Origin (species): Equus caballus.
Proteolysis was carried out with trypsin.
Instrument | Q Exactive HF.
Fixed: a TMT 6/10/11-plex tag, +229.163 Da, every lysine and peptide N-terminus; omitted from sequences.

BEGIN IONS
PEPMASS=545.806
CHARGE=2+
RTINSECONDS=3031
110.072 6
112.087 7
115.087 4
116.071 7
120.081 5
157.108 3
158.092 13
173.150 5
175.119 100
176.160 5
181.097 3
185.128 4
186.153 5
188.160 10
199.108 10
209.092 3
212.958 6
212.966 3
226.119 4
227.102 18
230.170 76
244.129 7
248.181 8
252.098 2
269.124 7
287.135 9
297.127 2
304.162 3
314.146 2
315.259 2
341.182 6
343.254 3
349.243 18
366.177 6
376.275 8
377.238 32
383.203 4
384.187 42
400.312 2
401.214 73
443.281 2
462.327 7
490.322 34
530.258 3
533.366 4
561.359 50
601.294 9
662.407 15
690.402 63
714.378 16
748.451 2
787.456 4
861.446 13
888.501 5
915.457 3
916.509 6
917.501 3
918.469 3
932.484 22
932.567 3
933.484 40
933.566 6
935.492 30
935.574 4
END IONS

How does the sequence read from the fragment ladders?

With m/z 545.806 and charge 2+, the precursor has a neutral mass of 1089.597 Da.

y series from the C-terminal end, starting value H2O + H+ (19.018):
y1 175.119: +156.101 = R
y2 304.162: +129.043 = E
y3 401.214: +97.052 = P
y4 530.258: +129.044 = E
y5 601.294: +71.036 = A
y6 714.378: +113.084 = L/I
MH+ minus the last y ion: 376.23 = F with the terminal +229.16

Reading from the N-terminal end, the b series starts at a proton (1.007):
b1 377.238: +376.231 = F with the terminal +229.16
b2 490.322: +113.084 = L/I
b3 561.359: +71.037 = A
b4 690.402: +129.043 = E
b5 787.456: +97.054 = P
Between the last b ion and the whole peptide (MH+ - H2O): 285.14 = a gap (could be E + R, or V + W, in either order)

The peptide in the match is FLAEPER, at 1089.602 Da by calculation. The masses do not tell L from I, so that choice is not read from the ladders.

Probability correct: 99%
Interpreted peaks:
175.119	y_1
230.170	whole tag
401.214	y_3
690.402	b_4
561.359	b_3
384.187	y_3-NH3
490.322	b_2
377.238	b_1
227.102	internal EP
349.243	a_1
714.378	y_6
662.407	a_4
158.092	y_1-NH3
199.108	internal EP-CO
601.294	y_5
287.135	y_2-NH3
462.327	a_2
112.087	imm(R-NH3)
120.081	imm(F)
383.203	y_3-H2O
533.366	a_3
787.456	b_5
185.128	internal LA
157.108	y_1-H2O
530.258	y_4
209.092	internal EP-H2O
304.162	y_2